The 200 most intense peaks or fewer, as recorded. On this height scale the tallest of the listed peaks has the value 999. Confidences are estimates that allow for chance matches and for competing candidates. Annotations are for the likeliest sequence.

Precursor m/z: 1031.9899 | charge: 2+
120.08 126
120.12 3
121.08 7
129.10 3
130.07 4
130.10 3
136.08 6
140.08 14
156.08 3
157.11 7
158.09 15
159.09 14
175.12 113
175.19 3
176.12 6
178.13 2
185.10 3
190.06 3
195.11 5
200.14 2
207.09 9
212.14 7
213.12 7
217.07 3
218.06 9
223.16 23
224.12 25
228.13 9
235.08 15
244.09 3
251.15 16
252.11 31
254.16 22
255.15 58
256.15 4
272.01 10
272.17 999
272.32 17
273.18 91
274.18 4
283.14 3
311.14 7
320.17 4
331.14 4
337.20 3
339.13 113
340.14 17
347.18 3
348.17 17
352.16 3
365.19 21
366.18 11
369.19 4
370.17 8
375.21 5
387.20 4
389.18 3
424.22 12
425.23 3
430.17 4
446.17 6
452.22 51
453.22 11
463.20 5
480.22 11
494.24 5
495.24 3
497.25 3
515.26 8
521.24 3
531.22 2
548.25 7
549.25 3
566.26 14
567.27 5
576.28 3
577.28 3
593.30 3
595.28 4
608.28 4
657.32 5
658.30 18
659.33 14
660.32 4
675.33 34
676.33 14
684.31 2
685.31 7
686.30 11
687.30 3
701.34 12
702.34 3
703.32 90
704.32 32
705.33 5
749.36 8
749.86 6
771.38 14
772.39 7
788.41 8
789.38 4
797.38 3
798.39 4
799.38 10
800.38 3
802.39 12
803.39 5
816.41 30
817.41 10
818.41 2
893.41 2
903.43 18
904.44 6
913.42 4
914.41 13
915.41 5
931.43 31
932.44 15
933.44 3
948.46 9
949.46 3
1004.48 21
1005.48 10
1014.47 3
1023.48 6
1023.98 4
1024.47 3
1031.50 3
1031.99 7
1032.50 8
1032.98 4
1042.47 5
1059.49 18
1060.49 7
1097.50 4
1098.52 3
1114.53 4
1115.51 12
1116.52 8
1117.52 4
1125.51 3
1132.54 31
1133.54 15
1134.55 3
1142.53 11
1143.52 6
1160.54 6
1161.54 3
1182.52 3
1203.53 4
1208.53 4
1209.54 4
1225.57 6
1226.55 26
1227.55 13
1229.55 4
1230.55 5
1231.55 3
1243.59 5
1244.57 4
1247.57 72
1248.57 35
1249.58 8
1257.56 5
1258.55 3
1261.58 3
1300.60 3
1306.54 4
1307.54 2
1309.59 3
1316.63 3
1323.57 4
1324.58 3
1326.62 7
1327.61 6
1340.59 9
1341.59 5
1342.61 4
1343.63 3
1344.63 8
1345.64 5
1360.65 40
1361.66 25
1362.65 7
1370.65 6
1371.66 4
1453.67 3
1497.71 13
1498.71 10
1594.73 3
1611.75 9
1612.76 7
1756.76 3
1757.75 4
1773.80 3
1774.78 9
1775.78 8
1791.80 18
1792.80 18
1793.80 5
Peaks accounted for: 175.12 -> y1 +R, 272.17 -> y2 +P, 387.20 -> y3 +D, 515.26 -> y4 +Q, 701.34 -> y5 +W, 802.39 -> y6 +T, 903.43 -> y7 +T, 1004.48 -> y8 +T, 1132.54 -> y9 +Q, 1247.57 -> y10 +D, 1360.65 -> y11 +I, 1497.71 -> y12 +H, 749.36 -> y12^2+, 1611.75 -> y13 +N, 339.13 -> b2 +(+27.99)-YF, 452.22 -> b3 +L, 566.26 -> b4 +N, 703.32 -> b5 +H, 816.41 -> b6 +I, 931.43 -> b7 +D, 1059.49 -> b8 +Q, 1160.54 -> b9 +T, 1261.58 -> b10 +T, 1791.80 -> b14, 157.11 -> y1-18, 158.09 -> y1-17, 254.16 -> y2-18, 255.15 -> y2-17, 369.19 -> y3-18, 370.17 -> y3-17, 497.25 -> y4-18, 684.31 -> y5-17, 1114.53 -> y9-18, 1115.51 -> y9-17, 1229.55 -> y10-18, 1230.55 -> y10-17, 1594.73 -> y13-17, 797.38 -> y13-18^2+, 548.25 -> b4-18, 685.31 -> b5-18, 686.30 -> b5-17, 798.39 -> b6-18, 799.38 -> b6-17, 913.42 -> b7-18, 914.41 -> b7-17, 1042.47 -> b8-17, 1142.53 -> b9-18, 1243.59 -> b10-18, 1244.57 -> b10-17, 1344.63 -> b11-18, 1773.80 -> b14-18, 1774.78 -> b14-17, 311.14 -> a2, 424.22 -> a3, 675.33 -> a5, 788.41 -> a6, 1031.50 -> a8, 1023.48 -> p-17^2+, 1031.99 -> p^2+, 200.14 -> internal-LN-28, 223.16 -> internal-HI-28, 224.12 -> internal-NH-28, 228.13 -> internal-LN, 244.09 -> internal-DQ, 251.15 -> internal-HI, 252.11 -> internal-NH, 365.19 -> internal-LNH, 366.18 -> internal-HID, 375.21 -> internal-FLN, 389.18 -> internal-TTW, 430.17 -> internal-WQD, 480.22 -> internal-NHID, 494.24 -> internal-HIDQ, 531.22 -> internal-TWQD, 120.08 -> F immonium, 136.08 -> Y immonium, 159.09 -> W immonium, 121.08 -> F immonium iso1, 176.12 -> y1 iso1, 256.15 -> y2-17 iso1, 273.18 -> y2 iso1, 274.18 -> y2 iso2, 340.14 -> b2 iso1, 425.23 -> a3 iso1, 453.22 -> b3 iso1, 495.24 -> internal-HIDQ iso1, 549.25 -> b4-18 iso1, 567.27 -> b4 iso1, 676.33 -> a5 iso1, 687.30 -> b5-17 iso1, 702.34 -> y5 iso1, 704.32 -> b5 iso1, 705.33 -> b5 iso2, 749.86 -> y12^2+ iso1, 800.38 -> b6-17 iso1, 803.39 -> y6 iso1, 817.41 -> b6 iso1, 818.41 -> b6 iso2, 904.44 -> y7 iso1, 915.41 -> b7-17 iso1, 932.44 -> b7 iso1, 933.44 -> b7 iso2, 1005.48 -> y8 iso1, 1023.98 -> p-17^2+ iso1, 1024.47 -> p-17^2+ iso2, 1060.49 -> b8 iso1, 1116.52 -> y9-17 iso1, 1117.52 -> y9-17 iso2, 1133.54 -> y9 iso1, 1134.55 -> y9 iso2, 1161.54 -> b9 iso1, 1231.55 -> y10-17 iso1, 1248.57 -> y10 iso1, 1249.58 -> y10 iso2, 1345.64 -> b11-18 iso1, 1361.66 -> y11 iso1, 1362.65 -> y11 iso2, 1498.71 -> y12 iso1, 1612.76 -> y13 iso1, 1775.78 -> b14-17 iso1, 1792.80 -> b14 iso1, 1793.80 -> b14 iso2
Peptide call: (+27.99)-YFLNHIDQTTTWQDPR - highly likely, 85%
Modifications: formylation on the N-terminus
Formula: C93H131N25O29
Calculated mass: 2061.9545 Da
Precursor mass error: +5.2 ppm
Protein match: Transcriptional coactivator YAP1 (YAP1, P46937)
Observed mass: 2061.965 Da

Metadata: Taxonomy: Homo sapiens. Recorded for this sample: strain: HEK293T; material: cells; genotype: Flag-YAP with HA-TAK1 kinase-dead overexpression; extract: anti-Flag immunoprecipitate (YAP). Proteins were subjected to digestion with trypsin. Peptides were fragmented with HCD and the spectra were recorded on LTQ Orbitrap Elite.